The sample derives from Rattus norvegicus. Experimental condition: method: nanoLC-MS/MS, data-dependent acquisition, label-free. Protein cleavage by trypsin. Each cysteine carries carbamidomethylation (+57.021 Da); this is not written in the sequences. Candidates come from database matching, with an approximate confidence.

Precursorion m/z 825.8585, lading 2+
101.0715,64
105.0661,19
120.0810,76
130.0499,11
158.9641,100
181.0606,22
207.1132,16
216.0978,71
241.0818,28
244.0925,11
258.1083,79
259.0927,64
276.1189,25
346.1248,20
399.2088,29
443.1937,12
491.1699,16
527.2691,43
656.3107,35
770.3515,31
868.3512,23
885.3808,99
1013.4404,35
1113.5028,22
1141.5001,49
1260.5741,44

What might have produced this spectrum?
RNQQENDQQFSQE (prob. 99%)

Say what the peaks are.
y2 = 276.1189 | b3 = 399.2088 | b4 = 527.2691 | b5 = 656.3107 | b6 = 770.3515 | b7 = 885.3808 | b7++ = 443.1937 | b8 = 1013.4404 | b9 = 1141.5001 | y1-H2O = 130.0499 | y2-H2O = 258.1083 | y2-NH3 = 259.0927 | y3-NH3 = 346.1248 | b7-NH3 = 868.3512 | a9 = 1113.5028 | int. SQ = 216.0978 | int. EN = 244.0925 | Q immonium = 101.0715 | F immonium = 120.0810

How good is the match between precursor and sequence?
Error -0.3 ppm vs. calculated m/z 825.8588.

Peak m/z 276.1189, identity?
That's y2 at m/z 276.1189, in other words the last 2 residues (QE), charge 1+.

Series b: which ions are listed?
b3, b4, b5, b6, b7, b8 and b9.